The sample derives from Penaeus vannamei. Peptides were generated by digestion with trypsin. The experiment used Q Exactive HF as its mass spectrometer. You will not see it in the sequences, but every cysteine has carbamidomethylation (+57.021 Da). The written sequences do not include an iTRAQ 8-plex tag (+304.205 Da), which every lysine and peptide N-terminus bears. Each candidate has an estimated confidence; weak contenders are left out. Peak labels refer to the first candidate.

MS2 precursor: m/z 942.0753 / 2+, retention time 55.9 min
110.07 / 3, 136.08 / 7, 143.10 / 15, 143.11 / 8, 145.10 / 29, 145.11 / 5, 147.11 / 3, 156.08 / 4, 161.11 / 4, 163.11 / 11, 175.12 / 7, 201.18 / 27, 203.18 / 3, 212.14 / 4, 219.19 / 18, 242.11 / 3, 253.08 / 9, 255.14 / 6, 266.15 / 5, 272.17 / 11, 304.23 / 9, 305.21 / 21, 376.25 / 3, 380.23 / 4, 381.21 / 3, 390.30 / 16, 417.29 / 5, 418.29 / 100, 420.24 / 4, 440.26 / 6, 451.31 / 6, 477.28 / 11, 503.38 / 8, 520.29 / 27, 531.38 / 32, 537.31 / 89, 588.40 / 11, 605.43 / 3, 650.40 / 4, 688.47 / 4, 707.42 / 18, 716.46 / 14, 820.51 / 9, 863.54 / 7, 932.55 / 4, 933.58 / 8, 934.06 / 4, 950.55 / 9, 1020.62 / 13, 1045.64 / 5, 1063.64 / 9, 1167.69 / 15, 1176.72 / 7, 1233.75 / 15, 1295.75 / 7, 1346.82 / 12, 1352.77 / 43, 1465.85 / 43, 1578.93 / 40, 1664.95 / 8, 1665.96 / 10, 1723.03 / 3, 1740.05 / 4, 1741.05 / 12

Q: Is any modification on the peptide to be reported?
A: Modifications to report: none.

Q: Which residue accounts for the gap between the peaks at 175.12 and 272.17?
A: Observed difference: 97.05. Matching residue: proline (P). Residue mass: 97.05.

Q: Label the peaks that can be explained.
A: 175.12 y1 | 255.14 y2-17 | 266.15 internal-PPA | 272.17 y2 | 390.30 a1 | 418.29 b1 | 440.26 y4 | 503.38 a2 | 520.29 y5-17 | 531.38 b2 | 537.31 y5 | 588.40 b3 | 650.40 y6 | 688.47 a4 | 707.42 y7 | 716.46 b4 | 820.51 y8 | 932.55 b6-18 | 933.58 y9 | 950.55 b6 | 1020.62 y10 | 1045.64 b7-18 | 1063.64 b7 | 1167.69 y11 | 1176.72 b8 | 1233.75 b9 | 1295.75 y12 | 1346.82 b10 | 1352.77 y13 | 1465.85 y14

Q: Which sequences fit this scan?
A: LLGQFSLIGIPPAPR
Posterior probability: 0.99